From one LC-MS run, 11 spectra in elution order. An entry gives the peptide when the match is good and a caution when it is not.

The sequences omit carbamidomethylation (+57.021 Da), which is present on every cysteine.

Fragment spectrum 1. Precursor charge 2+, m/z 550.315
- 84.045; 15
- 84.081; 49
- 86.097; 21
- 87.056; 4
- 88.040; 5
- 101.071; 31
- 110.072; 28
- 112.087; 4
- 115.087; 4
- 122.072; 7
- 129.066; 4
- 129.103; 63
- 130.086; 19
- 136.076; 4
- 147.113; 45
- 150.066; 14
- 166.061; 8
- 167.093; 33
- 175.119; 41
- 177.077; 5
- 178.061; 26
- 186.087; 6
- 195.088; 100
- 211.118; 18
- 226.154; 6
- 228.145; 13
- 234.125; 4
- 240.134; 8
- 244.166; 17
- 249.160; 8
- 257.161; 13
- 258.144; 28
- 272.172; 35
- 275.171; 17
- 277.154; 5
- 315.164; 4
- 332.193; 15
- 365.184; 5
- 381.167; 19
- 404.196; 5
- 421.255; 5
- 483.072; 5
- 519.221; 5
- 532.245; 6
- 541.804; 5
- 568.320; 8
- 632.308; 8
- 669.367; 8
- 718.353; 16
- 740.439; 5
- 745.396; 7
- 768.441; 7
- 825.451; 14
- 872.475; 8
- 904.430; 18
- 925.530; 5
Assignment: KVNPETRQK
Confidence: 0.50
Competing matches: none in contention
Explained peaks: 84.045 (Imm-E-H2O) | 84.081 (Imm-K-NH3) | 87.056 (Imm-N) | 101.071 (Imm-Q) | 112.087 (Imm-R-NH3) | 129.103 (y1-H2O) | 130.086 (y1-NH3) | 147.113 (y1) | 257.161 (y2-H2O) | 258.144 (y2-NH3) | 275.171 (y2) | 421.255 (b4-H2O) | 541.804 (parent-NH3++) | 669.367 (b6) | 825.451 (b7) | 872.475 (y7)

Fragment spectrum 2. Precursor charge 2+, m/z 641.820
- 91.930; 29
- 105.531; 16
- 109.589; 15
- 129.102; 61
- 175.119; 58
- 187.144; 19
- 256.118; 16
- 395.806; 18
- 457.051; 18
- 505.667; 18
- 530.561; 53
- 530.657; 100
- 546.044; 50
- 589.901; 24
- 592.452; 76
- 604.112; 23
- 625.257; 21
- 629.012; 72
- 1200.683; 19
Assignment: no reliable match

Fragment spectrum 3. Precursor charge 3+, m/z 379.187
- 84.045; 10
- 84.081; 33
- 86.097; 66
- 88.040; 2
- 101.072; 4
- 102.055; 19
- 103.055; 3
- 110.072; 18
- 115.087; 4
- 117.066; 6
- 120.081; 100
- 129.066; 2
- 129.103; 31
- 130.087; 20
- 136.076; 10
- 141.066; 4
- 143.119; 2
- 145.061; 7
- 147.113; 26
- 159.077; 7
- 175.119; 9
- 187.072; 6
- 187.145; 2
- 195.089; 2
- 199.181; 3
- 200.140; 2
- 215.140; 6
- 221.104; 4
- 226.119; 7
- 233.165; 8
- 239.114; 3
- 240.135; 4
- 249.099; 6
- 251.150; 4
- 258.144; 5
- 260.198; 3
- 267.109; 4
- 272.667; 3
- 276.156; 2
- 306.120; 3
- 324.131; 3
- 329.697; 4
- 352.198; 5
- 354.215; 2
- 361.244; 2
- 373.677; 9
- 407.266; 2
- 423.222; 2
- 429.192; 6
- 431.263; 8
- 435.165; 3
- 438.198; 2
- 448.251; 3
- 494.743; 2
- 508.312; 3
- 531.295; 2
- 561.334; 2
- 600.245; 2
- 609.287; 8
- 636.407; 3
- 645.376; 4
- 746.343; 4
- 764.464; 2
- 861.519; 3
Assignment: FIEHGEFEK
Confidence: 0.99
Competing matches: none in contention
Explained peaks: 84.045 (Imm-E-H2O) | 84.081 (Imm-K-NH3) | 86.097 (Imm-L/I) | 102.055 (Imm-E) | 110.072 (Imm-H) | 120.081 (Imm-F) | 129.103 (y1-H2O) | 130.087 (y1-NH3) | 147.113 (y1) | 159.077 (internal-GE-CO) | 187.072 (internal-GE) | 195.089 (internal-HG) | 233.165 (a2) | 239.114 (internal-EH-CO) | 249.099 (internal-EH-H2O) | 258.144 (y2-H2O) | 267.109 (internal-EH) | 276.156 (y2) | 306.120 (internal-EHG-H2O) | 324.131 (internal-EHG) | 373.677 (y6++) | 423.222 (y3) | 429.192 (y7-H2O++) | 438.198 (y7++) | 494.743 (y8++) | 609.287 (y5) | 746.343 (y6)

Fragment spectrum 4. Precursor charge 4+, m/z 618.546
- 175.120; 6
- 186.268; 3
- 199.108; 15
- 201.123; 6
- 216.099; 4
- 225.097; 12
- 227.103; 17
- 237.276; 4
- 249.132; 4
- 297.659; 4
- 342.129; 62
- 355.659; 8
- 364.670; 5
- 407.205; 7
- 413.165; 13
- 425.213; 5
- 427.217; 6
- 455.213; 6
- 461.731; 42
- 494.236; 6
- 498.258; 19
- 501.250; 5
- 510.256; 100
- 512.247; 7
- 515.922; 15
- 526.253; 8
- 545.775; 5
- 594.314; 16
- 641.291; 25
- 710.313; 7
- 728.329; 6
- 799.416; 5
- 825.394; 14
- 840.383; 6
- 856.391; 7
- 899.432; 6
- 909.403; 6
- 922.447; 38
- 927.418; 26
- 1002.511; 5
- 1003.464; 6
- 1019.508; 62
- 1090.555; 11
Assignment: HSLSSESQAPEDIAPPGSSPHANR
Confidence: 0.99
Competing matches: none in contention
Explained peaks: 175.120 (y1) | 199.108 (internal-PE-CO) | 201.123 (internal-SL) | 216.099 (internal-SQ) | 225.097 (b2) | 227.103 (internal-PE) | 249.132 (y4++) | 297.659 (y5++) | 342.129 (internal-PED) | 355.659 (b7-H2O++) | 364.670 (b7++) | 407.205 (b4-H2O) | 413.165 (internal-APED) | 425.213 (b4) | 455.213 (b9-H2O++) | 461.731 (y9++) | 494.236 (b5-H2O) | 501.250 (y10-H2O++) | 510.256 (y10++) | 512.247 (b5) | 526.253 (internal-PEDIA) | 545.775 (y11++) | 594.314 (y5) | 641.291 (b6) | 710.313 (b7-H2O) | 728.329 (b7) | 825.394 (y8) | 856.391 (b8) | 909.403 (b9-H2O) | 922.447 (y9) | 927.418 (b9) | 1019.508 (y10) | 1090.555 (y11)

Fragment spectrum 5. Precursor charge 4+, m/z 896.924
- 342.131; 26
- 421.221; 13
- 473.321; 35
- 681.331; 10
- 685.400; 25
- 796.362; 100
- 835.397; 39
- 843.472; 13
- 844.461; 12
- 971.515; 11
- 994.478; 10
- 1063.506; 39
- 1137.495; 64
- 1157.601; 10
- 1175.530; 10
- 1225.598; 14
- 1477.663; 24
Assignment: RYTPYDPEDPGQETNVSMSFIWQSAPDIGRK
Confidence: 0.90
Competing matches: none in contention
Explained peaks: 342.131 (internal-DPE) | 421.221 (b3) | 473.321 (y4) | 681.331 (b5) | 685.400 (y6) | 796.362 (b6) | 843.472 (y8) | 971.515 (y9) | 1137.495 (b9) | 1157.601 (y10)

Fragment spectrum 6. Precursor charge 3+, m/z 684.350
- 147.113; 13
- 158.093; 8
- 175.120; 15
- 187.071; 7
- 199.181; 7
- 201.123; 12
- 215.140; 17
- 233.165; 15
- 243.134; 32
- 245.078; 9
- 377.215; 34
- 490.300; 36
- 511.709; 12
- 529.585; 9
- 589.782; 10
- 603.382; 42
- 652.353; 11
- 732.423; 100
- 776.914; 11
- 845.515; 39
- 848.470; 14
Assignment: SMKGTGTDEDALIEILTTR
Confidence: 0.90
Competing matches: none in contention
Explained peaks: 158.093 (y1-NH3) | 175.120 (y1) | 187.071 (internal-DA) | 215.140 (internal-LT) | 243.134 (internal-IE) | 245.078 (internal-DE) | 377.215 (y3) | 490.300 (y4) | 511.709 (b10++) | 603.382 (y5) | 732.423 (y6) | 845.515 (y7)

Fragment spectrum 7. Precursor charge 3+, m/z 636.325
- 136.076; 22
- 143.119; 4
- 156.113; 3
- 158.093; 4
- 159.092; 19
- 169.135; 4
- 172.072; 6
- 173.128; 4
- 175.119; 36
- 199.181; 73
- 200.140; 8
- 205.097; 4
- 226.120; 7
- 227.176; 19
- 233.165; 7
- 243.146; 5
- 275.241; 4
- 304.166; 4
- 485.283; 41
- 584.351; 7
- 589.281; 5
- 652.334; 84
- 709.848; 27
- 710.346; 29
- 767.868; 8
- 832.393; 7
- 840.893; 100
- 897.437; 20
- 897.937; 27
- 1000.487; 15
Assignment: IIFDDFREAYYWLR
Confidence: 0.90
Competing matches: none in contention
Explained peaks: 136.076 (Imm-Y) | 158.093 (y1-NH3) | 159.092 (Imm-W) | 175.119 (y1) | 199.181 (a2) | 227.176 (b2) | 652.334 (y9++) | 709.848 (y10++) | 710.346 (y10++ isotope) | 840.893 (y12++) | 897.437 (y13++) | 897.937 (y13++ isotope) | 1000.487 (y7)

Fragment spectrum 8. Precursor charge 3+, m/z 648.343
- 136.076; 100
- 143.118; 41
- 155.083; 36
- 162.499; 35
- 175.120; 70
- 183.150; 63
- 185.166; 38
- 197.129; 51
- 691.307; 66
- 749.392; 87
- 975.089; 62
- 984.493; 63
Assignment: M[+15.9949]DPALFPPVPLFSGVPSR
Confidence: 0.60
Competing matches: none in contention
Explained peaks: 175.120 (y1) | 197.129 (internal-PV) | 691.307 (b6) | 749.392 (y7) | 984.493 (b9)

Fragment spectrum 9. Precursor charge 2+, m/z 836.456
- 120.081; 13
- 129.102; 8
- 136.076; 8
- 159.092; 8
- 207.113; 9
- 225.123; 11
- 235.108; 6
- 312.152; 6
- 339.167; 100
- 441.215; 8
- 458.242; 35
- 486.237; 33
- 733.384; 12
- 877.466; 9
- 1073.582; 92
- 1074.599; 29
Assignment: [-17.0265]-QLNFIPVDLGSLSSAK
Confidence: 0.90
Competing matches: none in contention
Explained peaks: 120.081 (Imm-F) | 129.102 (y1-H2O) | 207.113 (b2-H2O) | 225.123 (b2) | 339.167 (b3) | 458.242 (a4) | 486.237 (b4) | 877.466 (y9) | 1073.582 (y11)

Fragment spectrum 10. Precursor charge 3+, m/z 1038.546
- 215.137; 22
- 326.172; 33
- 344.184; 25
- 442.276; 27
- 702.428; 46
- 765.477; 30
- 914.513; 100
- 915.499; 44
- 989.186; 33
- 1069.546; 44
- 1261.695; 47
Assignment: LTELLVQAYGEFTWSNPLHPDIFPGLR
Confidence: 0.60
Competing matches: none in contention
Explained peaks: 215.137 (b2) | 326.172 (b3-H2O) | 344.184 (b3) | 442.276 (y4) | 702.428 (y6) | 914.513 (y8) | 1261.695 (y11)

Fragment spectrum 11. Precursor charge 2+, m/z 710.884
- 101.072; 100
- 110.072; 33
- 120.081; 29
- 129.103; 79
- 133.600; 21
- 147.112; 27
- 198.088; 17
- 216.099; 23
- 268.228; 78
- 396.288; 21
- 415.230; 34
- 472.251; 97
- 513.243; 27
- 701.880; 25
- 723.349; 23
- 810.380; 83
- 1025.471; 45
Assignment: not identified

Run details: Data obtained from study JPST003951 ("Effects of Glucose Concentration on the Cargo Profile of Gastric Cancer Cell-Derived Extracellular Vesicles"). Taxonomy: Mus musculus. Recorded for this sample: strain: GAN-KP gastric cancer cells; material: extracellular vesicles from conditioned medium. Protein digestion was performed with trypsin. Tandem mass spectra were obtained on Q Exactive.